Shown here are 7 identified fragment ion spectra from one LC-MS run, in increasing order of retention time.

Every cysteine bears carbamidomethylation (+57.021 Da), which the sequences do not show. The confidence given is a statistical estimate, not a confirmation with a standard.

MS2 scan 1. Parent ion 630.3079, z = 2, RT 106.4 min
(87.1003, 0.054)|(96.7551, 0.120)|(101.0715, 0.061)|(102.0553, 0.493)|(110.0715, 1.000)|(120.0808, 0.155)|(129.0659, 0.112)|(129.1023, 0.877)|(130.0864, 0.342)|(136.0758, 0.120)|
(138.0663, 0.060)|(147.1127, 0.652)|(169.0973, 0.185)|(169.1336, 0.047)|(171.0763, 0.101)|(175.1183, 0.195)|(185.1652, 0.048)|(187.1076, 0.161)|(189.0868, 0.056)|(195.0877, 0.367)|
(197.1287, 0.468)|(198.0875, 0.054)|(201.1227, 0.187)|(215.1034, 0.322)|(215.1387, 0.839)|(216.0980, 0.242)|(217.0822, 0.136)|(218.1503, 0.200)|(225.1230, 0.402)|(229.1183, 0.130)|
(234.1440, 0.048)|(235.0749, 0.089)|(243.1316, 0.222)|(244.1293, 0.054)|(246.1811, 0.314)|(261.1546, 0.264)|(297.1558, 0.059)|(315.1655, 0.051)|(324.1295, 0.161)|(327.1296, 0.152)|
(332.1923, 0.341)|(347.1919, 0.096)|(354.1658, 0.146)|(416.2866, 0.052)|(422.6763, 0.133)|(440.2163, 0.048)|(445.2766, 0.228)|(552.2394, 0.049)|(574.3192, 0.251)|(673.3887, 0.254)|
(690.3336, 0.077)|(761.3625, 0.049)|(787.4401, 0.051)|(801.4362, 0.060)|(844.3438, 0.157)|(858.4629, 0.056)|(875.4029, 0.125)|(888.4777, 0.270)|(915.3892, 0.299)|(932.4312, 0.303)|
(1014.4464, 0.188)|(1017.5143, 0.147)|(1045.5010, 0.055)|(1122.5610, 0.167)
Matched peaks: imm. E at 102.0553, y1-H2O at 129.1023, y1-NH3 at 130.0864, y1 at 147.1127, a2 at 187.1076, y2-NH3 at 201.1227, b2 at 215.1034, y2 at 218.1503, y3 at 347.1919, y6 at 690.3336, y7 at 761.3625, y8 at 875.4029, y9-NH3 at 915.3892, y9 at 932.4312, y10 at 1045.5010
Best candidate: VDIGNADEVEAK (confidence 0.99)
Modifications: none
Chemical formula: C52H86N14O22
Precursor error: -2.3 ppm
Explained intensity: 32%

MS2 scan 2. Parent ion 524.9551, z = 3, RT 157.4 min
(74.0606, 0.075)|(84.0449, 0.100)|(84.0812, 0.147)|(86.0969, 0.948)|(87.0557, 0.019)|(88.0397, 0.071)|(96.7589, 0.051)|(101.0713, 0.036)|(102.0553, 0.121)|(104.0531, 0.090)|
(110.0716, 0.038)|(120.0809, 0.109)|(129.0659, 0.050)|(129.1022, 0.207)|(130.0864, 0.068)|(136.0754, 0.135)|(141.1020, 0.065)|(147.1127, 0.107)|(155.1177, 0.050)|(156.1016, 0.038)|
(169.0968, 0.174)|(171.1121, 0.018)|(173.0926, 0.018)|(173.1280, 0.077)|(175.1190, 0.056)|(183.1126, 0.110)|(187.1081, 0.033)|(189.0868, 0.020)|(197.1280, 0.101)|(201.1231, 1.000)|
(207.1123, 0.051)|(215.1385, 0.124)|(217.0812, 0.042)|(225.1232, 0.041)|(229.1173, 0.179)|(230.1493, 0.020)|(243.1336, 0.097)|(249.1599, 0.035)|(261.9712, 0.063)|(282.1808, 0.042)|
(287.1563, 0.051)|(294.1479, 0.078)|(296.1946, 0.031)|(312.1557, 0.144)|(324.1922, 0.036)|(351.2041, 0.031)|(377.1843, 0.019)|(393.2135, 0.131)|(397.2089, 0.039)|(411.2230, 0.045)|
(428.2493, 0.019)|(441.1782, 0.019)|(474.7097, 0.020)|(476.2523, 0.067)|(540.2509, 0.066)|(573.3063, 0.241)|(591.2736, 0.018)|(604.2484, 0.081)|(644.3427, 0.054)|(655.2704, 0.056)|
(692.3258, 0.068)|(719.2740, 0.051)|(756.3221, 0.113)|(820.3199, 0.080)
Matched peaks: y1++ at 74.0606, imm. E-H2O at 84.0449, imm. K-NH3 at 84.0812, imm. L/I at 86.0969, imm. Q at 101.0713, imm. E at 102.0553, imm. M at 104.0531, y1-H2O at 129.1022, y1-NH3 at 130.0864, y1 at 147.1127, internal-LAP at 282.1808, y5++ at 287.1563, y4 at 476.2523, y5 at 573.3063, y6 at 644.3427
Best candidate: MQKEIVSLAPPTMK (confidence 0.90)
Modifications: none
Chemical formula: C69H121N17O20S2
Precursor error: +1.2 ppm
Explained intensity: 37%

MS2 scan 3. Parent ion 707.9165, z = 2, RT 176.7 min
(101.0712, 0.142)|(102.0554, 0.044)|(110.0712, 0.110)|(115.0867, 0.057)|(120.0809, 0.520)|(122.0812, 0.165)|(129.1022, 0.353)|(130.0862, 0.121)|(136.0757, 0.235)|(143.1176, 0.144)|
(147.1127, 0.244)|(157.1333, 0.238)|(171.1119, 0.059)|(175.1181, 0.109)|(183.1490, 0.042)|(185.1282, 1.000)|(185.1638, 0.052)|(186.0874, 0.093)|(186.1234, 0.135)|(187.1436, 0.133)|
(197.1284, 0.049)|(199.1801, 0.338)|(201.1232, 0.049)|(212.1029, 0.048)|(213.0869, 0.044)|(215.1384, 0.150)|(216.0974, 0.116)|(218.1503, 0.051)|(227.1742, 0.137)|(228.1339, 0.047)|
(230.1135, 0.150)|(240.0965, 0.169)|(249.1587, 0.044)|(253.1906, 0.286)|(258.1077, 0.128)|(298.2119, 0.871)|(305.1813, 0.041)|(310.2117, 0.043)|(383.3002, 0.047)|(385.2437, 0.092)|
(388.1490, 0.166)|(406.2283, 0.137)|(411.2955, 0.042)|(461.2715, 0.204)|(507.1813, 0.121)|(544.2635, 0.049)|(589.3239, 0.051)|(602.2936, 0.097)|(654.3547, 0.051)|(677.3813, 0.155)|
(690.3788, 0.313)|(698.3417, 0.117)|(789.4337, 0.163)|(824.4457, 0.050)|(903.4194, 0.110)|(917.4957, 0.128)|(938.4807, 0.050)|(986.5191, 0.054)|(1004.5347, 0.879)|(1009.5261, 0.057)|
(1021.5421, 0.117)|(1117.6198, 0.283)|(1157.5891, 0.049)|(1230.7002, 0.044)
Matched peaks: imm. Q at 101.0712, y1-H2O at 129.1022, y1-NH3 at 130.0862, y1 at 147.1127, a2 at 157.1333, b2 at 185.1282, internal-LI-CO at 199.1801, internal-IS at 201.1232, internal-TQ-H2O at 212.1029, internal-SQ at 216.0974, internal-LI at 227.1742, internal-QV at 228.1339, internal-TQ at 230.1135, b3 at 298.2119, a4 at 383.3002, internal-ALIS at 385.2437, b4 at 411.2955, y4 at 461.2715, y5 at 589.3239, y6 at 690.3788, y8 at 917.4957, y9-H2O at 986.5191, y9 at 1004.5347, y10 at 1117.6198, y11 at 1230.7002
Best candidate: IALISQVTQSQVK (confidence 0.99)
Modifications: none
Chemical formula: C62H111N17O20
Precursor error: -0.5 ppm
Explained intensity: 58%

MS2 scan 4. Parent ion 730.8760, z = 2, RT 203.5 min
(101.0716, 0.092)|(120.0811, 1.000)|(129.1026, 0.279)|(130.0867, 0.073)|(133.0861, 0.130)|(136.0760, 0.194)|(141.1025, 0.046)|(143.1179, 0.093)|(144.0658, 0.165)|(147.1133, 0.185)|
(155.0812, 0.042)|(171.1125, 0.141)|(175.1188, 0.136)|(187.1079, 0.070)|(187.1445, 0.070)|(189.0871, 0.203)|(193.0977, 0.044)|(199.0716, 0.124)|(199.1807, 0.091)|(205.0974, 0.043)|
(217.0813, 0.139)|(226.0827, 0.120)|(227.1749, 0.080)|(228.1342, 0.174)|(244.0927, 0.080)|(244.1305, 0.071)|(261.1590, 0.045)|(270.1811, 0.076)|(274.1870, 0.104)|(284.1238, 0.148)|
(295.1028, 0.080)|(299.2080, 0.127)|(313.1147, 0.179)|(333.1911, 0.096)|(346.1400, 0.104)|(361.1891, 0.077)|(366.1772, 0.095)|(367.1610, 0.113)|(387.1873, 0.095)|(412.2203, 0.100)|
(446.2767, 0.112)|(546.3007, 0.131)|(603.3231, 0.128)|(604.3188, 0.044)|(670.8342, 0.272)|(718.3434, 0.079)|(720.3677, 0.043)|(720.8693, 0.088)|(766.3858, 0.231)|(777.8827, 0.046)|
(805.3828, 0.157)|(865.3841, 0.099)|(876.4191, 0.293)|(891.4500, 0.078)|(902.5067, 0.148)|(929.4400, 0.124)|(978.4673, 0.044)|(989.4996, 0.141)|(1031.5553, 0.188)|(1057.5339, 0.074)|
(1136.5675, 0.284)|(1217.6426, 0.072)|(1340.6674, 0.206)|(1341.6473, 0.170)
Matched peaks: imm. Q at 101.0716, y1-H2O at 129.1026, y1-NH3 at 130.0867, y1 at 147.1133, b2-H2O at 226.0827, b2 at 244.0927, b3-H2O at 313.1147, y2 at 333.1911, y3 at 446.2767, y7 at 902.5067, y8 at 1031.5553, y10 at 1217.6426
Best candidate: ENSVETNLQLWK (confidence 0.90)
Modifications: none
Chemical formula: C64H101N17O22
Precursor error: +4.6 ppm
Explained intensity: 19%

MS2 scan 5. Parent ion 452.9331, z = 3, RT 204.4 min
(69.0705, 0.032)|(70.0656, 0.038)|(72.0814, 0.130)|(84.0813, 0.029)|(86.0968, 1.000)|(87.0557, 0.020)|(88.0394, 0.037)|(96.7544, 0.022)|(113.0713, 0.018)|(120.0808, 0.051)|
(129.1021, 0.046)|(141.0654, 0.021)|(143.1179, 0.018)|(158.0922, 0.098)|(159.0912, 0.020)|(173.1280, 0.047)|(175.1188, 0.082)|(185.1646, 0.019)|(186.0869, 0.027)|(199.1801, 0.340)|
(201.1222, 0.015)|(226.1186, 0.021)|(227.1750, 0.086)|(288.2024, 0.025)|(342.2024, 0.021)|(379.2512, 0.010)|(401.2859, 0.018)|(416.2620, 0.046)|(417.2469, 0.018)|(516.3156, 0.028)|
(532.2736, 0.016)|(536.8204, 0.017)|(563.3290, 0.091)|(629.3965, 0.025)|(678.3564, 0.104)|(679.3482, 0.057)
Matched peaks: imm. V at 72.0814, imm. K-NH3 at 84.0813, imm. L/I at 86.0968, a1 at 87.0557, imm. D at 88.0394, a2 at 158.0922, internal-SL-CO at 173.1280, y1 at 175.1188, b2 at 186.0869, internal-LL-CO at 199.1801, internal-SL at 201.1222, internal-LL at 227.1750, y2 at 288.2024, internal-LDL at 342.2024, y6++ at 379.2512, y3 at 401.2859, y4 at 516.3156, y9++ at 536.8204, y5 at 629.3965
Best candidate: NAVSLDKLDLLR (confidence 0.99)
Modifications: none
Chemical formula: C59H105N17O19
Precursor error: +0.2 ppm
Explained intensity: 76%

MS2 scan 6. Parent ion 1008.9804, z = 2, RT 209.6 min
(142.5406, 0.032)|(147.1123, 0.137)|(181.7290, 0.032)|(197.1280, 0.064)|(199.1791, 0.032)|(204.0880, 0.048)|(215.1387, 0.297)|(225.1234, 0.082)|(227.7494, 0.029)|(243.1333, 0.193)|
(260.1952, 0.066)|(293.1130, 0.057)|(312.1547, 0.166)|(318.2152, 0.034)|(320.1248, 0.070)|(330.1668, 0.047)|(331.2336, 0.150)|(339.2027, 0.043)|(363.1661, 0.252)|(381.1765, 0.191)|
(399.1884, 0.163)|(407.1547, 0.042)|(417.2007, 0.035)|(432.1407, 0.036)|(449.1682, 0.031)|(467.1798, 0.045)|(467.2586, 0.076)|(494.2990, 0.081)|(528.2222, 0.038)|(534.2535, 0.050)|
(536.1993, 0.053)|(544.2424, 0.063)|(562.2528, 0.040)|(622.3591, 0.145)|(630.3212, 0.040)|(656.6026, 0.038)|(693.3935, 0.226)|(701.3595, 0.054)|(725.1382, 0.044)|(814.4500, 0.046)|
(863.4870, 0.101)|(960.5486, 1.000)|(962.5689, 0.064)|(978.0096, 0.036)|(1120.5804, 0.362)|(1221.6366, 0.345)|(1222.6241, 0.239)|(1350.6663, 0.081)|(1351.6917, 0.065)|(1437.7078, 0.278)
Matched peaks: y1 at 147.1123, a2 at 215.1387, b2-H2O at 225.1234, b2 at 243.1333, y2 at 260.1952, b3-H2O at 312.1547, b3 at 330.1668, y3 at 331.2336, internal-PGLA at 339.2027, internal-AQY at 363.1661, b4-H2O at 399.1884, b4 at 417.2007, internal-SYSE at 467.1798, internal-PGLAQ at 467.2586, y4 at 494.2990, b5-H2O at 562.2528, y5 at 622.3591, internal-PGLAQY at 630.3212, y6 at 693.3935, y8 at 863.4870, y9 at 960.5486, y10 at 1120.5804, y11 at 1221.6366, y12 at 1350.6663, y13 at 1437.7078
Best candidate: EISSYSETCPGLAQYAIK (confidence 0.99)
Modifications: only the fixed ones
Chemical formula: C88H137N21O31S
Precursor error: -2.4 ppm
Explained intensity: 75%

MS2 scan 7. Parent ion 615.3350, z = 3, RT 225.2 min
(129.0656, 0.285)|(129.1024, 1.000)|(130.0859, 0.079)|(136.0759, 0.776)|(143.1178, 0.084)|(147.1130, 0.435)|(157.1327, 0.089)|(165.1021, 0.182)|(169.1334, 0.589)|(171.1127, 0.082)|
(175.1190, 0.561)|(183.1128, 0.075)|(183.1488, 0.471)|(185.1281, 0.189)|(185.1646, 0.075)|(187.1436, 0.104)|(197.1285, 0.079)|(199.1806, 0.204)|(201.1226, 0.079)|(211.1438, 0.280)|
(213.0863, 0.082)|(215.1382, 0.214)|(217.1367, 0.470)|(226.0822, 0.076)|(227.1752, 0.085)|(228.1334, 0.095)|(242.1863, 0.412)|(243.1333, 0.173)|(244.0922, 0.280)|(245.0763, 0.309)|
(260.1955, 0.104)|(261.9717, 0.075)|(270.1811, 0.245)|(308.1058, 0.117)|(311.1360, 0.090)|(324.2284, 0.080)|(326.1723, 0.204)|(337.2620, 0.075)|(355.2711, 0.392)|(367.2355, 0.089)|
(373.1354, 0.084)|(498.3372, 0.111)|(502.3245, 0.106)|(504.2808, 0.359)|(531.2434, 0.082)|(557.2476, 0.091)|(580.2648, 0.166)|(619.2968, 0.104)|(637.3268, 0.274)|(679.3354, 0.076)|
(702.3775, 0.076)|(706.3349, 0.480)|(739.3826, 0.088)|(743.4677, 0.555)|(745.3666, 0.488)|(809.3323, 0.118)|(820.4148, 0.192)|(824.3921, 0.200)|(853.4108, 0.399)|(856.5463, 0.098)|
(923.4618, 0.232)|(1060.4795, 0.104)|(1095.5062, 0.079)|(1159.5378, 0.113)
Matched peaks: b3-H2O++ at 169.1334, y1 at 175.1190, b2 at 242.1863, b3-H2O at 337.2620, b3 at 355.2711, y4 at 504.2808, y5 at 619.2968, internal-PPSINQ at 637.3268, y6 at 706.3349, y13++ at 745.3666, y7 at 853.4108, y9 at 1095.5062
Best candidate: LKIPPSINQFSDTLDR (confidence 0.99)
Modifications: none
Chemical formula: C82H134N22O26
Precursor error: -0.4 ppm
Explained intensity: 30%
Likely also present: GADEILQIEIK (2+), giving b2 at 129.0656, y1 at 147.1130, b3 at 244.0922, y2 at 260.1955, b4 at 373.1354, y4 at 502.3245, y6 at 743.4677, y7 at 856.5463

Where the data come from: The sample was sourced from Trichoplax sp. H2. Proteins were cut into peptides with trypsin. Peptides were fragmented with HCD and the spectra were recorded on Q Exactive.